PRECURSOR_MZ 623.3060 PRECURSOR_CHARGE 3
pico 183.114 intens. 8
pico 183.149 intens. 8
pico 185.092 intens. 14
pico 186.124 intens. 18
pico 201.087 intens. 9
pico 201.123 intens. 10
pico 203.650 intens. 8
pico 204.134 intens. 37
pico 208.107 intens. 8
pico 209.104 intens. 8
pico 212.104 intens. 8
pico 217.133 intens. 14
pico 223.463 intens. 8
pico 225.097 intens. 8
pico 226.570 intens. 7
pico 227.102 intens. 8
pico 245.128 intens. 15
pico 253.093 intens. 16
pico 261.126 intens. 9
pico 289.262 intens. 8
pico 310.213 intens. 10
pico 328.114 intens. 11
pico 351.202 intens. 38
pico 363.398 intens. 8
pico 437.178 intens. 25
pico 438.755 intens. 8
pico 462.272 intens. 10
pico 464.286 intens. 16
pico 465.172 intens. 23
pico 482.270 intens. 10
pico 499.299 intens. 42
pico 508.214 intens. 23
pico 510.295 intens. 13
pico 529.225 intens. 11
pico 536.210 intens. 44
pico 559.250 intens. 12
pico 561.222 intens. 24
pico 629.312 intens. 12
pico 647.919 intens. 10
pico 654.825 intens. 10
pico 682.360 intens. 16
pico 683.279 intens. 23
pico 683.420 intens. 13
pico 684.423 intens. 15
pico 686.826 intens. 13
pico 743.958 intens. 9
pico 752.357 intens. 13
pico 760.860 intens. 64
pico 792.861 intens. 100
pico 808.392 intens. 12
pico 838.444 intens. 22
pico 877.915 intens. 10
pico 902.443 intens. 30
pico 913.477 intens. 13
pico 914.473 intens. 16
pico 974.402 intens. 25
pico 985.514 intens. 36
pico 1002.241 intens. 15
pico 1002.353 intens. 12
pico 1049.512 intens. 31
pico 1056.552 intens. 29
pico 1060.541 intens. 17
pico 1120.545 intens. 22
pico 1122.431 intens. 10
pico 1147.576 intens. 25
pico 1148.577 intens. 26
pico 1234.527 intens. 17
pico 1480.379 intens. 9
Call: LGIPDDHAFGYAM[Oxidation]LFGK (almost certain, 99%)
Chemical formula: C87H126N20O24S; Explained intensity: 49%; Backbone bonds with an ion: 11 of 16; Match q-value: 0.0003; Taxon: Chlorobaculum tepidum; Neutral mass: 1866.896 Da; Order not shown by the fragments: G2-I3, P4-D5, G10-Y11, A12-M13, G16-K17
Annotation:
  792.86 y14 2+
  760.86 y14-CH4SO 2+
  536.21 int PDDHA
  351.20 y3
  204.13 y2
  985.51 y9-CH4SO
  1049.51 y9
  902.44 y8
  1056.55 y10-CH4SO
  683.28 int PDDHAF
  465.17 int PDDH
  1120.55 y10
  838.44 y8-CH4SO
  186.12 y2-H2O
  464.29 y4
  682.36 y6
  686.83 y12 2+
  629.31 y11 2+
  328.11 int PDD
  877.92 y16 2+
  654.83 y12-CH4SO 2+

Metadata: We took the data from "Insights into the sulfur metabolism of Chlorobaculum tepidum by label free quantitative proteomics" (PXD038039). The sample was obtained from Chlorobaculum tepidum TLS. The sample: material: whole cell lysate; time: 40 hours post incubation. Protease: trypsin. Precursor fragmentation: HCD.